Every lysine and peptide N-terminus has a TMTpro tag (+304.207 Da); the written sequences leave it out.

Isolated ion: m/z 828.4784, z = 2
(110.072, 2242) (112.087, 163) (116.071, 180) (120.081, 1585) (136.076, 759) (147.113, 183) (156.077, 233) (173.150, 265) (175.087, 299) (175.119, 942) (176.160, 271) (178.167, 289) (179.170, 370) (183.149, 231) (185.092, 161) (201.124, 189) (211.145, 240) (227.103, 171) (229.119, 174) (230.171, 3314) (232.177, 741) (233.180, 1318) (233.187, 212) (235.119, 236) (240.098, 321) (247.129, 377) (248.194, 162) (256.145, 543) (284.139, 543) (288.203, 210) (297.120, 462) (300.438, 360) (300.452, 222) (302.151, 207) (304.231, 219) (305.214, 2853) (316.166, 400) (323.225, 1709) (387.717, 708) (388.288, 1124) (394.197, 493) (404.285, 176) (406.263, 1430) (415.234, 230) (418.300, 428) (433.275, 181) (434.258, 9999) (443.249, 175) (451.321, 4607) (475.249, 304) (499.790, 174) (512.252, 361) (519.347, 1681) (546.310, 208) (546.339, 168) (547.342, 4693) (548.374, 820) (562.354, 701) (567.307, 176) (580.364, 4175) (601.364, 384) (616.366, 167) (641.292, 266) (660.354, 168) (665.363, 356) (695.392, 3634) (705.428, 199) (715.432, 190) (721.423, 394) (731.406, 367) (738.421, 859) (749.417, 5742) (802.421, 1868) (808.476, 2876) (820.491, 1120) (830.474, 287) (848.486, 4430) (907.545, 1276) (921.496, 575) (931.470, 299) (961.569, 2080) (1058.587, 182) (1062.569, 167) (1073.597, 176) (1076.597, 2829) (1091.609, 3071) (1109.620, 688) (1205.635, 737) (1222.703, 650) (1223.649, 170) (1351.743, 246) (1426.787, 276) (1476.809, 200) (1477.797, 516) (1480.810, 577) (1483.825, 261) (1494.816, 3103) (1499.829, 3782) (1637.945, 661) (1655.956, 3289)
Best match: ELW(ox)VIDEK (strong, 90%)
Monoisotopic mass: 1654.9427 Da
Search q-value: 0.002
Protein match: Electron transfer flavoprotein-ubiquinone oxidoreductase, mitochondrial (ETFDH, Q16134)
Protein's organism: Homo sapiens
Peak identities: b1 (434.258), b3 (749.417), b2 (547.342), y1 (451.321), b4 (848.486), y2 (580.364), y3 (695.392), prec (1655.956), y6-18 (1091.609), y4 (808.476), tag ion (305.214), b6 (1076.597), b5 (961.569), a2 (519.347), a1 (406.263), y5 (907.545), a4 (820.491), b7 (1205.635), y2-18 (562.354), y6 (1109.620), y7 (1222.703), internal-LW(ox) (316.166), a3 (721.423), b3-18 (731.406), b4-18 (830.474), internal-LW(ox)V (415.234), y6-18(2+) (546.310), internal-W(ox)V (302.151), internal-ID-28 (201.124), b6-18 (1058.587), internal-ID (229.119)

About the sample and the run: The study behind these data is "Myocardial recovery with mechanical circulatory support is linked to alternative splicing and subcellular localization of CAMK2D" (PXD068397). Taxon: Homo sapiens. Proteolytic enzyme: trypsin. Instrument = Q Exactive HF-X. Processing: isotope clusters collapsed and converted to charge 1; other peaks left as measured.